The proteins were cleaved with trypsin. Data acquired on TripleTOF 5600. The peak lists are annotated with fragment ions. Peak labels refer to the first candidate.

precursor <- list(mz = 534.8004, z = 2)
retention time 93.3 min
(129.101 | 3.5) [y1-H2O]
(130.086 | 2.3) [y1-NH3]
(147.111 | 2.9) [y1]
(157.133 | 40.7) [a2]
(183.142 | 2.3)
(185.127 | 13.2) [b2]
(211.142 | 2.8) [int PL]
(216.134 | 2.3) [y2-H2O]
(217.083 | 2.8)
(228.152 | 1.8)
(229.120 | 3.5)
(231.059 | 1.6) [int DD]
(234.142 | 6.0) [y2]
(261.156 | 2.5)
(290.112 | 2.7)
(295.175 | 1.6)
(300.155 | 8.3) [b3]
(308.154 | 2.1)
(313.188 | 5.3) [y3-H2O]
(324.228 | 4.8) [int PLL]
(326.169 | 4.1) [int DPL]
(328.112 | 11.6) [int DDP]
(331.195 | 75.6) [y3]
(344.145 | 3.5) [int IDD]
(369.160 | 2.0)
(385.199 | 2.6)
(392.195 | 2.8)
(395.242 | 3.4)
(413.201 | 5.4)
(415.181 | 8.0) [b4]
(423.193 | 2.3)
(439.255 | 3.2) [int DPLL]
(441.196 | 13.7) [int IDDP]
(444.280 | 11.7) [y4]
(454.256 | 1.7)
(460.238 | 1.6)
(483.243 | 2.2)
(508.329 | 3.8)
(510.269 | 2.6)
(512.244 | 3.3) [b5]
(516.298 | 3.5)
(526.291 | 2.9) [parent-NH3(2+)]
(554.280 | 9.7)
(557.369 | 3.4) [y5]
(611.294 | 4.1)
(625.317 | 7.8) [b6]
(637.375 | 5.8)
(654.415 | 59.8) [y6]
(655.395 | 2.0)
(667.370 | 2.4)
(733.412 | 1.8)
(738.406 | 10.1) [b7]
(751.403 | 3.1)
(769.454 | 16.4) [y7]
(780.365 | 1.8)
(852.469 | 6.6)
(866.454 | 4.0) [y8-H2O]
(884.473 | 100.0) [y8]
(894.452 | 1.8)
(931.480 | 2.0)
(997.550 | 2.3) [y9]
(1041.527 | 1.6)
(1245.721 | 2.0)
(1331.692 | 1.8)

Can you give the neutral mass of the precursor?
1067.586 Da, obtained as 2 × (m/z − 1.00728).

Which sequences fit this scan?
AIDDPLLPSK
Confidence: 0.99